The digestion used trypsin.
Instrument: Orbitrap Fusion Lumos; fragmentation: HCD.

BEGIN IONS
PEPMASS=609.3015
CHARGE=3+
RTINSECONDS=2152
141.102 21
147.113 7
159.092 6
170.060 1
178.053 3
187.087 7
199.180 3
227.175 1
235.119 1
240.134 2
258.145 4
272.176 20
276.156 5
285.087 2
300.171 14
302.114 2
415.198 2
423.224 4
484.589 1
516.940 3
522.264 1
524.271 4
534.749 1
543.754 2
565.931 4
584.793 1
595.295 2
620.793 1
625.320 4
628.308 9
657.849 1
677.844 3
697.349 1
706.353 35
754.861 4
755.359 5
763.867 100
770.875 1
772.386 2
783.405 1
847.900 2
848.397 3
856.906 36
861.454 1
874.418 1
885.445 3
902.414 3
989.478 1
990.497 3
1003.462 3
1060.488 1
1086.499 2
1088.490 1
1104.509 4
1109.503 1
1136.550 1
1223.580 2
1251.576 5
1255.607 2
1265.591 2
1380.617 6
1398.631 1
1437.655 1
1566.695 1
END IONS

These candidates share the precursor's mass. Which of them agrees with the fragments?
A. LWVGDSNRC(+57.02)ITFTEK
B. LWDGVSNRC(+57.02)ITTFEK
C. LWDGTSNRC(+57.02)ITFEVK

It is B, LWDGVSNRC(+57.02)ITTFEK. Ion matches (b and y): 11 for A, 15 for B and 7 for C.

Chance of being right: 99%
Peaks accounted for:
y_1: 147.113
y_2: 276.156
y_3: 423.224
y_4: 524.271
y_5: 625.320
y_9++: 584.793
y_10: 1255.607
y_10++: 628.308
y_11++: 677.844
y_12++: 706.353
y_13++: 763.867
y_14++: 856.906
b_2: 300.171
b_3: 415.198
b_9: 1088.490
y_2-H2O: 258.145
y_12-H2O++: 697.349
y_13-H2O++: 754.861
y_13-NH3++: 755.359
y_14-H2O++: 847.900
y_14-NH3++: 848.397
a_2: 272.176
WD internal: 302.114
immonium W: 159.092